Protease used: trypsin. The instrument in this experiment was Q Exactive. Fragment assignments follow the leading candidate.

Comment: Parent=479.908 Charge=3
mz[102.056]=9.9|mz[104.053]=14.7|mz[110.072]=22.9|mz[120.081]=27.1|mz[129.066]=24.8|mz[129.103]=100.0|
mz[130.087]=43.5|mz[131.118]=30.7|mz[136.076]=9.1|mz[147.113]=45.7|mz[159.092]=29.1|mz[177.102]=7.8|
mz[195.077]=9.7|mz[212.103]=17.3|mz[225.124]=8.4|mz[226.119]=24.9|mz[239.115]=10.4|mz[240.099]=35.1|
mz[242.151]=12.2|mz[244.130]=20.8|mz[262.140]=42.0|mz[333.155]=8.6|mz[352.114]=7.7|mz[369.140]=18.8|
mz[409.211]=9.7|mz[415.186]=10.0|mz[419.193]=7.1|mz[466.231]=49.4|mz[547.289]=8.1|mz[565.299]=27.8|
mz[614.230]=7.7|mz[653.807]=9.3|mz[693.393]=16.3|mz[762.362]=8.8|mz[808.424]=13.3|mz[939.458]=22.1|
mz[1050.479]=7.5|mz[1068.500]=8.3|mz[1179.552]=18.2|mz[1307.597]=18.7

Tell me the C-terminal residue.
K (lysine).

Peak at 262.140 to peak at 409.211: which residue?
Observed 147.071, residue mass 147.068, matched to phenylalanine (F).

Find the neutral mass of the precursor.
Neutral mass = 3 × (m/z − 1.00728) = 1436.702 Da.

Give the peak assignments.
102.056 [Imm-E]; 104.053 [Imm-M]; 120.081 [Imm-F]; 129.103 [y1-H2O+]; 130.087 [y1-NH3+]; 147.113 [y1+]; 225.124 [b2-NH3+]; 242.151 [b2+]; 244.130 [y2-H2O+]; 262.140 [y2+]; 409.211 [y3+]; 419.193 [internal-VGFD]; 466.231 [y4+]; 547.289 [y5-H2O+]; 565.299 [y5+]; 653.807 [y11-H2O++]; 693.393 [y6+]; 808.424 [y7+]; 939.458 [y8+]; 1068.500 [y9+]; 1307.597 [y11-NH3+]

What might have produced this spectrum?
IQQEMDKVGFDK, probability 0.99

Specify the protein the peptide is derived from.
Putative peptidase (ygeY, A0A0B7GUD4, Treponema phagedenis), residues 44 to 55.

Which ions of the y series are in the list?
y1, y2, y3, y4, y5, y6, y7, y8 and y9.

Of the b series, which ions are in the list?
b2.